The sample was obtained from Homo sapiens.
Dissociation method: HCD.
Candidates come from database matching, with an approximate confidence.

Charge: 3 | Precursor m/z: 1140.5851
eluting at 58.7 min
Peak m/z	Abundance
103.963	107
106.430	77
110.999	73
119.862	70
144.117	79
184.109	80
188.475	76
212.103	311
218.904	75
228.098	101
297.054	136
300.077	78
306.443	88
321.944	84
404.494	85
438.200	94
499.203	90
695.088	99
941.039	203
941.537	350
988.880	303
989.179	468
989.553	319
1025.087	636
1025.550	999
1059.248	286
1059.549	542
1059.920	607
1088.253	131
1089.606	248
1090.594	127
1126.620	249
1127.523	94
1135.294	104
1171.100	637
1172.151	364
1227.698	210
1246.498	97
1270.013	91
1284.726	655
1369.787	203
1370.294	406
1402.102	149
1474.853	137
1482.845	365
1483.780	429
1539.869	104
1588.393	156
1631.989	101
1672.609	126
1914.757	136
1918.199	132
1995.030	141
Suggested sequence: RSPNPEGINIYEPAPPTGPTQRPLETLGNFR as its M+1 isotope
Certainty: very low
Close rivals: RSPNPEGINIYEPAPPTGPTQ[Deamidated]RPLETLGNFR (very low); RSPN[Deamidated]PEGINIYEPAPPTGPTQRPLETLGNFR (very low)
Observed mass: 3418.733 Da (M+1 peak)
Peaks accounted for (first sequence): y21^2 (1171.100) | b28-NH3^2 (1483.780)